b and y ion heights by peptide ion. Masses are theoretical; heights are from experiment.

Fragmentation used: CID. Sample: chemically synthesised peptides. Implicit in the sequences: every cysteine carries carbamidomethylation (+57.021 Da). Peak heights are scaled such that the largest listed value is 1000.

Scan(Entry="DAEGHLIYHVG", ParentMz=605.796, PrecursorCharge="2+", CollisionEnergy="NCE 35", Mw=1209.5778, masses=[187.071, 312.167, 316.114, 373.135, 419.732, 448.243, 475.230, 510.194, 512.764, 518.746, 548.283, 568.280, 588.314, 623.278, 701.398, 736.362, 838.457, 895.478, 899.426, 1024.521, 1036.485], heights=[20, 80, 20, 10, 40, 120, 190, 240, 90, 980, 210, 1000, 310, 170, 150, 240, 60, 100, 340, 20, 140], label=["b2", "y3", "b3", "b4", "y7++", "y8++", "y4", "b5", "y9++", "b9++", "y10++", "b10++", "y5", "b6", "y6", "b7", "y7", "y8", "b8", "y9", "b9"])

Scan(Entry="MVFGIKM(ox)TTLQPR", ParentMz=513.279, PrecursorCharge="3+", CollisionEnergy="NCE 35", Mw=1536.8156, masses=[231.116, 272.172, 378.185, 400.230, 431.726, 435.206, 462.738, 495.774, 548.290, 552.316, 569.804, 580.826, 614.362, 633.833, 654.361, 676.385, 703.895, 715.410], heights=[130, 50, 30, 60, 30, 10, 20, 120, 30, 20, 20, 110, 20, 30, 1000, 10, 100, 10], label=["b2", "y2", "b3", "y3", "y7++", "b4", "b8++", "y8++", "b5", "y9++", "b10++", "y10++", "y5", "b11++", "y11++", "b6", "y12++", "y6"])

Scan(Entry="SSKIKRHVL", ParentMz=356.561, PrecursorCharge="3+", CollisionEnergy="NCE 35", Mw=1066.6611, masses=[132.102, 175.071, 231.170, 326.716, 350.727, 383.258, 416.250, 419.256, 447.306, 468.791, 490.822], heights=[120, 60, 80, 300, 1000, 160, 20, 280, 780, 920, 540], label=["y1", "b2", "y2", "y5++", "b6++", "y6++", "b4", "b7++", "y7++", "b8++", "y8++"])

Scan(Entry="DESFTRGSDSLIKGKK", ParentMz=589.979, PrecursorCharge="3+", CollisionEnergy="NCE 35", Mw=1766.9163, masses=[245.077, 287.208, 332.229, 343.750, 387.266, 444.779, 460.324, 479.177, 488.295, 498.207, 516.806, 541.723, 573.408, 580.225, 598.265, 645.380, 654.807, 686.492, 718.915, 736.326, 747.365, 762.431, 773.524, 793.348, 811.413, 826.952, 880.380, 888.551, 995.406, 1032.605, 1082.438, 1195.523, 1308.607], heights=[140, 20, 100, 20, 210, 20, 90, 20, 10, 20, 50, 40, 170, 20, 10, 240, 30, 30, 170, 40, 80, 750, 60, 20, 1000, 20, 30, 20, 250, 20, 50, 70, 70], label=["b2", "y5++", "y3", "y6++", "y7++", "y8++", "y4", "b4", "y9++", "b9++", "y10++", "b10++", "y5", "b5", "b11++", "y12++", "b12++", "y6", "y13++", "b6", "b14++", "y14++", "y7", "b7", "b15++", "y15++", "b8", "y8", "b9", "y10", "b10", "b11", "b12"])

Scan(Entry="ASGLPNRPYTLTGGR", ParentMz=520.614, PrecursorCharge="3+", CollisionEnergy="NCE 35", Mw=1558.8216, masses=[216.098, 289.162, 302.674, 329.182, 390.210, 503.294, 585.817, 616.331, 636.341, 701.383], heights=[20, 10, 10, 90, 20, 30, 20, 1000, 20, 130], label=["b3", "y3", "y6++", "b4", "y4", "y5", "b11++", "y11++", "b12++", "y13++"])

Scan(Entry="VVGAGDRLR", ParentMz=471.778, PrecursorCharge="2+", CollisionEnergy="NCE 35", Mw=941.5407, masses=[175.119, 199.144, 256.166, 280.169, 288.203, 308.680, 327.203, 328.180, 344.198, 372.709, 384.224, 422.243, 444.304, 499.251, 559.331, 616.353, 655.352, 687.390, 744.411, 768.436], heights=[476, 206, 190, 32, 190, 79, 63, 16, 95, 524, 79, 524, 1000, 238, 32, 79, 143, 32, 254, 270], label=["y1", "b2", "b3", "y4++", "y2", "y5++", "b4", "b7++", "y6++", "y7++", "b5", "y8++", "y3", "b6", "y4", "y5", "b7", "y6", "y7", "b8"])

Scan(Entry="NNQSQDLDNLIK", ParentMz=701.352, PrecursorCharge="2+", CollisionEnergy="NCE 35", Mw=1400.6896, masses=[229.093, 260.197, 357.152, 358.221, 373.281, 415.735, 444.184, 487.324, 523.280, 572.242, 587.309, 602.351, 644.331, 687.269, 715.435, 800.353, 830.462, 915.380, 958.520, 1029.423, 1045.552, 1142.507, 1173.611, 1255.591], heights=[90, 110, 150, 40, 110, 10, 100, 290, 20, 130, 210, 490, 300, 160, 230, 80, 460, 110, 420, 70, 1000, 140, 220, 260], label=["b2", "y2", "b3", "y6++", "y3", "y7++", "b4", "y4", "y9++", "b5", "y10++", "y5", "y11++", "b6", "y6", "b7", "y7", "b8", "y8", "b9", "y9", "b10", "y10", "b11"])

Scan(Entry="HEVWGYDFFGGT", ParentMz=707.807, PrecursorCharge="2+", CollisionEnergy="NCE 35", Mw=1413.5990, masses=[267.109, 366.177, 381.177, 517.722, 528.245, 552.257, 591.256, 609.278, 619.767, 643.272, 648.278, 772.341, 806.336, 863.357, 887.368, 1034.437, 1049.436, 1148.505, 1181.505, 1238.526, 1295.548], heights=[60, 120, 140, 40, 100, 180, 260, 80, 780, 420, 1000, 600, 40, 160, 140, 340, 160, 20, 420, 160, 40], label=["b2", "b3", "y4", "b8++", "y5", "b4", "b9++", "b5", "b10++", "y6", "b11++", "b6", "y7", "y8", "b7", "b8", "y9", "y10", "b9", "b10", "b11"])

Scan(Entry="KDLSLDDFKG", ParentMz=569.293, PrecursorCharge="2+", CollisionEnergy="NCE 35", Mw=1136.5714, masses=[204.134, 244.129, 351.203, 357.213, 391.190, 444.245, 466.230, 467.729, 531.777, 557.329, 581.257, 672.356, 694.341, 781.373, 787.383, 894.457, 934.452, 1009.484], heights=[50, 50, 630, 70, 10, 30, 170, 40, 130, 90, 70, 200, 60, 150, 1000, 180, 480, 400], label=["y2", "b2", "y3", "b3", "y7++", "b4", "y4", "b8++", "b9++", "b5", "y5", "b6", "y6", "y7", "b7", "y8", "b8", "y9"])

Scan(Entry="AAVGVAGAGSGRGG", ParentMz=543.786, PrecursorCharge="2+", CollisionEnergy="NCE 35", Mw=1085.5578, masses=[242.150, 289.162, 299.171, 346.183, 398.240, 423.215, 433.215, 469.277, 472.749, 477.759, 490.237, 506.270, 508.268, 526.298, 561.274, 597.336, 618.295, 654.357, 689.333, 741.389, 788.401, 798.410, 845.422, 944.491, 954.512], heights=[50, 50, 150, 230, 450, 60, 240, 600, 470, 970, 700, 180, 40, 200, 190, 460, 1000, 210, 970, 200, 80, 30, 250, 20, 30], label=["b3", "y3", "b4", "y4", "b5", "y11++", "y5", "b6", "y12++", "b12++", "y6", "b13++", "y13++", "b7", "y7", "b8", "y8", "b9", "y9", "b10", "y10", "b11", "y11", "y12", "b12"])

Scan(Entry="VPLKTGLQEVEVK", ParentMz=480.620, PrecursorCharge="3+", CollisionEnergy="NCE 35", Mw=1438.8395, masses=[197.128, 246.181, 419.263, 565.824, 597.840, 603.335, 622.366, 647.374, 670.893], heights=[49, 146, 24, 98, 293, 73, 317, 49, 1000], label=["b2", "y2", "b8++", "y10++", "b11++", "y5", "y11++", "b12++", "y12++"])

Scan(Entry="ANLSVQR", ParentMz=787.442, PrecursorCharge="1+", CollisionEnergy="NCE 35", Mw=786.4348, masses=[299.171, 303.178, 386.203, 402.246, 485.272, 489.278, 602.362, 613.330, 716.405], heights=[300, 329, 486, 400, 514, 628, 1000, 471, 257], label=["b3", "y2", "b4", "y3", "b5", "y4", "y5", "b6", "y6"])

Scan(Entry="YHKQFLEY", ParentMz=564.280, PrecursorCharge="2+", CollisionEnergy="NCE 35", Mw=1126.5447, masses=[182.081, 279.145, 301.130, 311.124, 352.679, 409.221, 424.208, 429.224, 473.743, 482.748, 557.283, 699.335, 704.352, 817.436, 827.430, 946.478, 964.489], heights=[110, 10, 570, 50, 10, 110, 40, 40, 1000, 680, 90, 50, 120, 360, 720, 200, 30], label=["y1", "b4++", "b2", "y2", "b5++", "b6++", "y3", "b3", "b7++", "y7++", "b4", "y5", "b5", "b6", "y6", "b7", "y7"])